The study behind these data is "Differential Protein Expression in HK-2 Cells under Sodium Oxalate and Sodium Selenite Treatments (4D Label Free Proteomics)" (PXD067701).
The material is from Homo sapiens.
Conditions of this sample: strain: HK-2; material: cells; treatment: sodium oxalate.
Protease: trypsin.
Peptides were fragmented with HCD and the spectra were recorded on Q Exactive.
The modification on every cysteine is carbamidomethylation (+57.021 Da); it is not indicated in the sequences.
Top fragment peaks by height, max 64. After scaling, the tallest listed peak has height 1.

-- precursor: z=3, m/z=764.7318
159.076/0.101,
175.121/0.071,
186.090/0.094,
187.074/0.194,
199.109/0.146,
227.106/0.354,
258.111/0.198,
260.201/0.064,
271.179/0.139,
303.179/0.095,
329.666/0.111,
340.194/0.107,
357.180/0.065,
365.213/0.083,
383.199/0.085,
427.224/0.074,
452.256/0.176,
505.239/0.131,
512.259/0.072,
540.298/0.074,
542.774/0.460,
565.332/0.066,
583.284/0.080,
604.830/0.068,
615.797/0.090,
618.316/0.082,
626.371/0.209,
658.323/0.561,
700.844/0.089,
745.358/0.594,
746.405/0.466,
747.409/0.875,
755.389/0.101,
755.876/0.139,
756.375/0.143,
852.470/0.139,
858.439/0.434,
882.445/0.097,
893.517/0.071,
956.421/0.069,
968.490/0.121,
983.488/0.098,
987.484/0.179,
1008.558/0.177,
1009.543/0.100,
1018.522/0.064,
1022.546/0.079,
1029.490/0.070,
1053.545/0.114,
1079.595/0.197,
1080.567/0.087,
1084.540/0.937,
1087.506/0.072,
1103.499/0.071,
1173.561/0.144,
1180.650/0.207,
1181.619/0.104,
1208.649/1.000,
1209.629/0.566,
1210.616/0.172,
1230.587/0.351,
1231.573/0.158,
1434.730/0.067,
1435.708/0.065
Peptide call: GEAVLRPGLDAEPELSPEEQR
Confidence: 99%
Modified residues: none
Monoisotopic mass: 2291.1394 Da
Matched intensity: 57%
Backbone bonds with an ion: 14 of 20
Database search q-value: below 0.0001
Source protein: Protein cholesin (CHLSN, Q9BRJ6)
Residues: 44-64
Taxon: Homo sapiens
Observed mass: 2291.174 Da
Labelled peaks: a2 159.076, y1 175.121, b2 187.074, internal EP-CO 199.109, internal EP 227.106, b3 258.111, y2 303.179, y5++ 329.666, b4 357.180, internal PGLD 383.199, internal PELS 427.224, b5-H2O 452.256, b11++ 540.298, y9++ 542.774, b12++ 604.830, b6 626.371, y5 658.323, y6 745.358, y7 858.439, b9 893.517, y17++ 968.490, y8 987.484, b10 1008.558, y19++ 1053.545, b11 1079.595, y9 1084.540, a12 1180.650, b12 1208.649, b14 1434.730